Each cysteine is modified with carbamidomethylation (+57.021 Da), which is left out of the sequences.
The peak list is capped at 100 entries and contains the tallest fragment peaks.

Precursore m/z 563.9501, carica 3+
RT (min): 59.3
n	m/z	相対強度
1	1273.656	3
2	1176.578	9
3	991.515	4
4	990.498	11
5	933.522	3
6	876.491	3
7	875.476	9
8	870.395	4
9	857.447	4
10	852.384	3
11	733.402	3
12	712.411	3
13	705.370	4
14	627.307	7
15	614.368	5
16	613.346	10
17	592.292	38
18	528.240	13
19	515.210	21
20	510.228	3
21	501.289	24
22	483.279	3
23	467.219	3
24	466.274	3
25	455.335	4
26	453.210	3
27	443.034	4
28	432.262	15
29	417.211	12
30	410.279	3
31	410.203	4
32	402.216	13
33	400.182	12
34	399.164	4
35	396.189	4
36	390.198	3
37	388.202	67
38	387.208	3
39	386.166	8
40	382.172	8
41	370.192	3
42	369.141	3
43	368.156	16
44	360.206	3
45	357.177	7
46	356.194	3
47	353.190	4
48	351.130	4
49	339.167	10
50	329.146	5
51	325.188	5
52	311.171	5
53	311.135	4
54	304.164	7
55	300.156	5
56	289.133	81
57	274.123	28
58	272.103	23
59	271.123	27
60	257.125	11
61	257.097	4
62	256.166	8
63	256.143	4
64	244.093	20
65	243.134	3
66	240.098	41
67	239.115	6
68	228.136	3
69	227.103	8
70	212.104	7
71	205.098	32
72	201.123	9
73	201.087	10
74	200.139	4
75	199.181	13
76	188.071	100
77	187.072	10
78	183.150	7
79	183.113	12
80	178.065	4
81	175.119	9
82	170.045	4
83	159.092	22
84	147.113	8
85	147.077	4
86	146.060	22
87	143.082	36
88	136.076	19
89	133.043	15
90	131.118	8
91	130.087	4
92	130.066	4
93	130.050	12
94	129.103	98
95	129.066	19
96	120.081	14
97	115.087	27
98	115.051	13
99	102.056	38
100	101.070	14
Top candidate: ISSEPWDYVFYKR 0.90
Modifications: none
Molecular formula: C81H112N18O22
Protein: FAD binding domain in molybdopterin dehydrogenase (FUT82_16250, A0A0B7H284)
Location: 173-185
Neutral mass: 1688.828 Da
Peak identities: {"y1": 175.119, "y3": 466.274, "y4": 613.346, "y5": 712.411, "y6": 875.476, "y7": 990.498, "y8": 1176.578, "y9": 1273.656, "b2": 201.123, "b2-18": 183.113, "imm E": 102.056, "imm F": 120.081, "imm Y": 136.076, "imm W": 159.092}
Looks chimeric with: AAEQQVGGELICKVW (3+), giving b2 143.082, y1 205.098, y2 304.164, b4 400.182, y3 432.262, b5 528.240, y4 592.292, b6 627.307, y5 705.370, b9 870.395

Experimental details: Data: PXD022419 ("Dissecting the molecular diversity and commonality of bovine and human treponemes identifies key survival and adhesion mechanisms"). Experimental condition: material: cell pellet. The proteins had been digested by trypsin. Spectrometer: Q Exactive.